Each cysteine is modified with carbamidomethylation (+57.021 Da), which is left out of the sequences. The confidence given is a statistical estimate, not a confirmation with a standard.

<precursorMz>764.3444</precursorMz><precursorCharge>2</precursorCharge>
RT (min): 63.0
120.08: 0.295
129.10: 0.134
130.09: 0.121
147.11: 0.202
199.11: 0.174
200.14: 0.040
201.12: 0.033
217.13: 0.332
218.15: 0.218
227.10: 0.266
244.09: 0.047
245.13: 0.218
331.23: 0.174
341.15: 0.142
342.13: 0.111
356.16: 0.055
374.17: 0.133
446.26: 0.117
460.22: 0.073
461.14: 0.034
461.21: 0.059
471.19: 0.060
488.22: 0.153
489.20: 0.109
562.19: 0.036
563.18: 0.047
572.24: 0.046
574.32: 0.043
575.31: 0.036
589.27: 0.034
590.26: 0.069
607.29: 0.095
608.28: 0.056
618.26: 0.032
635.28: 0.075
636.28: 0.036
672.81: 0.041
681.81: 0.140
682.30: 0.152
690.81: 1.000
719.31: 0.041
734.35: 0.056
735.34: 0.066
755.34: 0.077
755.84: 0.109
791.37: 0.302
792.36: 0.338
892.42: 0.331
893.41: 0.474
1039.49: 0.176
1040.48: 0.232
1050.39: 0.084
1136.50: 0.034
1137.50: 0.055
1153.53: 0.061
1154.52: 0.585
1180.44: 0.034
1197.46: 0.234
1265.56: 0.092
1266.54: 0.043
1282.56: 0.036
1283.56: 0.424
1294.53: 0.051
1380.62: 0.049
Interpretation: FPEN[+0.9840]FTGCQDLAK 35% / FPENFTGCQ[+0.9840]DLAK 30%
The peaks do not settle the modification site.
Peak labels (best match): 120.08 = F immonium; 129.10 = y1-H2O; 130.09 = y1-NH3; 147.11 = y1; 199.11 = internal-PE-CO; 200.14 = y2-H2O; 201.12 = y2-NH3; 217.13 = a2; 218.15 = y2; 227.10 = internal-PE; 244.09 = internal-QD; 245.13 = b2; 331.23 = y3; 342.13 = internal-PEN[+0.9840]; 356.16 = b3-H2O; 374.17 = b3; 446.26 = y4; 461.14 = internal-GCQD; 471.19 = b4-H2O; 489.20 = b4; 574.32 = y5; 618.26 = b5-H2O; 681.81 = y12-H2O++; 682.30 = y12-NH3++; 690.81 = y12++; 719.31 = b6-H2O; 734.35 = y6; 755.34 = prec-H2O++; 755.84 = prec-NH3++; 791.37 = y7; 892.42 = y8; 1039.49 = y9; 1136.50 = y10-H2O; 1137.50 = y10-NH3; 1154.52 = y10; 1180.44 = b10-NH3; 1197.46 = b10; 1265.56 = y11-H2O; 1266.54 = y11-NH3; 1283.56 = y11; 1380.62 = y12

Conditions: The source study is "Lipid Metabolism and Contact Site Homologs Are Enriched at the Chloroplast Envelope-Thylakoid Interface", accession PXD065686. Source organism: Lathyrus oleraceus. Experimental condition: material: chloroplast membrane fraction; extract: sucrose gradient membrane fraction, in-gel tryptic digest. Proteolytic enzyme: trypsin. Analysis was carried out on Orbitrap Eclipse.